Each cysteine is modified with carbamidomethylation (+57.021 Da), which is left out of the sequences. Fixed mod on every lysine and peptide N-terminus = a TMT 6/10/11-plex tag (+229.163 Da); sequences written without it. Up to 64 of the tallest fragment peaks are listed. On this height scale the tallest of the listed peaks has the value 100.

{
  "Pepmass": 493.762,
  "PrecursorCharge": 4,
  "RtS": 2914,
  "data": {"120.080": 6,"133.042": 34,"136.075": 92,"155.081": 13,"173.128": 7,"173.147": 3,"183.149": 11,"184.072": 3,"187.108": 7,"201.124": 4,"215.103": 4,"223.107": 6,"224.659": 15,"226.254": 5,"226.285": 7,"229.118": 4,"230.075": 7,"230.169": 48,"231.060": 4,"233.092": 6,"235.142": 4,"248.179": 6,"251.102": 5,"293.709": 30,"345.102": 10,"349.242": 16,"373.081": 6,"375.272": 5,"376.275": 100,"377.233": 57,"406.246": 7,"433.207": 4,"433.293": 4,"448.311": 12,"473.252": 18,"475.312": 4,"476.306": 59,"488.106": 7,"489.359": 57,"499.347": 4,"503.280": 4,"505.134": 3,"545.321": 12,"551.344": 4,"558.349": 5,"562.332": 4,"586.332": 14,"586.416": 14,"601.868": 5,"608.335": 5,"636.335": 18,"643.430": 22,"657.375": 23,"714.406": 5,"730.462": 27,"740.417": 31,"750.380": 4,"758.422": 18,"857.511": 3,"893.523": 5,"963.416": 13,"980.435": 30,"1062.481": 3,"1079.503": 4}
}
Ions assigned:
- y1 +K, 376.275
- y2 +L, 489.359
- y3 +P, 586.416
- y3++, 293.709
- y4 +G, 643.430
- y5 +S, 730.462
- y6 +Y, 893.523
- b1 +F, 377.233
- b2 +V, 476.306
- b3 +C, 636.335
- b4 +N, 750.380
- b6 +DD, 980.435
- b7 +V, 1079.503
- b6-NH3, 963.416
- b7-NH3, 1062.481
- a1, 349.242
- a2, 448.311
- a3, 608.335
- int GP, 155.081
- int DV-CO, 187.108
- int DV, 215.103
- int YS-CO, 223.107
- int ND, 230.075
- int DD, 231.060
- int YS-H2O, 233.092
- int YS, 251.102
- int NDD, 345.102
- int CNDD, 505.134
- immonium F, 120.080
- immonium C(cam), 133.042
- immonium Y, 136.075
- whole tag, 230.169
Call: FVCNDDVYSGPLK (confidence 0.99)
Chemical formula: C83[13C]8H140N18[15N]2O26S | Backbone bonds with an ion: 11 of 12 | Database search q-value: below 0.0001 | Protein's organism: Homo sapiens

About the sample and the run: Organism of origin: Homo sapiens. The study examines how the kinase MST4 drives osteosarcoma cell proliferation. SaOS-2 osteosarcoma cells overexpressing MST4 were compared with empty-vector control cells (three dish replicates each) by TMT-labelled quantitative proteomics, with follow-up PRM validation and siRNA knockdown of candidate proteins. The digesting enzyme was trypsin. The peptide ions were fragmented by HCD; the mass spectrometer was Orbitrap Fusion.